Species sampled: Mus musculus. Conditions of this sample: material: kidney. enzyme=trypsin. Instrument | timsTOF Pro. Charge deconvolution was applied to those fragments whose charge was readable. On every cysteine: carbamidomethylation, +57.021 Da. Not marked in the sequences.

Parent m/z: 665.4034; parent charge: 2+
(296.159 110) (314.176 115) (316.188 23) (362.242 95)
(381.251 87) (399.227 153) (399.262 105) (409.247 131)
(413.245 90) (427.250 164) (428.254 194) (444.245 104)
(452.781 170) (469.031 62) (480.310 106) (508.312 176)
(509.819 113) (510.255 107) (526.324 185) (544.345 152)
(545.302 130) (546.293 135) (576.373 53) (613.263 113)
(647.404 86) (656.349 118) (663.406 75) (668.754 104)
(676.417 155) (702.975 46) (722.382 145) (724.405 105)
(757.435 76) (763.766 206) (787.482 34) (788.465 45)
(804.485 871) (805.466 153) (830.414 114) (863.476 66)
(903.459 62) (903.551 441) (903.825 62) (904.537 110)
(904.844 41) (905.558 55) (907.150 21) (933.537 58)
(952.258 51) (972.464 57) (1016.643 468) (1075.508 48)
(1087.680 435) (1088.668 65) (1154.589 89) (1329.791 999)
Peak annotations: {"676.417": "y(5)+", "804.485": "y(6)+ +Q", "903.551": "y(7)+ +V", "1016.643": "y(8)+ +L", "1087.680": "y(9)+ +A", "544.345": "y(9)++", "314.176": "b(3)+ +ELA", "427.250": "b(4)+ +L", "526.324": "b(5)+ +V", "296.159": "b(3)-H2O+", "409.247": "b(4)-H2O+", "508.312": "b(5)-H2O+", "399.262": "a(4)+", "316.188": "int TK[+86.0368]", "444.245": "int QTK[+86.0368]"}
Possible identities: {"ELALVQTK[+86.0368]TIK": "tentative", "ELALVQTKTIK[+86.0368]": "doubtful"}
The site of the modification is ambiguous.
Source protein: E3 ubiquitin-protein ligase NEDD4-like (Nedd4l, Q8CFI0)
Location: 85-95